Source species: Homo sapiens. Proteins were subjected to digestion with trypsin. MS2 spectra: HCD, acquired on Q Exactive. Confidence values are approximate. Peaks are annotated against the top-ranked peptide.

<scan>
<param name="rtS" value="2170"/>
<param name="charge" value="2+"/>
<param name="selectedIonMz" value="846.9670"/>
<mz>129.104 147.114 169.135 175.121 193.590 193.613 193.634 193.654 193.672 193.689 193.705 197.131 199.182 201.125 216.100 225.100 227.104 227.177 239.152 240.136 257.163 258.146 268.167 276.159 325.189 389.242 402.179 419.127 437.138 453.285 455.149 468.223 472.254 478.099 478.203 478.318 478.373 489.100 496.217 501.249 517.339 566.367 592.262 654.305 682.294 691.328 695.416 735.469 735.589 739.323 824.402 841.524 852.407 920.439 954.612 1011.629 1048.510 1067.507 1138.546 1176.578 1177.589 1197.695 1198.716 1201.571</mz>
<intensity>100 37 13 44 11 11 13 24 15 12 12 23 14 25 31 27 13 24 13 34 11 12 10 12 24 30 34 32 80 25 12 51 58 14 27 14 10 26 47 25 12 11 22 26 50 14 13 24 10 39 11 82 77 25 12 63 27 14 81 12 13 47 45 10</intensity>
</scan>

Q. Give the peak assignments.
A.
* 147.114 = y1 +K
* 276.159 = y2 +E
* 389.242 = y3 +L
* 517.339 = y4 +K
* 841.524 = y7 +PVQ
* 954.612 = y8 +L
* 1011.629 = y9 +G
* 1197.695 = y10 +W
* 496.217 = b5
* 682.294 = b6 +W
* 739.323 = b7 +G
* 852.407 = b8 +L
* 1048.510 = b10 +PV
* 1176.578 = b11 +Q
* 129.104 = y1-H2O
* 258.146 = y2-H2O
* 478.203 = b5-H2O
* 468.223 = a5
* 654.305 = a6
* 268.167 = GLP internal
* 325.189 = PVQ internal
* 453.285 = PVQK internal
* 566.367 = PVQKL internal
* 695.416 = PVQKLE internal
* 1177.589 = b11 13C

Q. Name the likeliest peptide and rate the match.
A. AAESHWGLPVQKLEK - confident

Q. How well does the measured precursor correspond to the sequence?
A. Theoretical m/z = 846.9570, thus error = +11.8 ppm.

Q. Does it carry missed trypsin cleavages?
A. 1 left uncut: after K12.

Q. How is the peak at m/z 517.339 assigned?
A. Ion y4 is the peak at m/z 517.339: the last 4 residues (KLEK), charge 1+.

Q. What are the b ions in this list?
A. b5, b6, b7, b8, b10 and b11.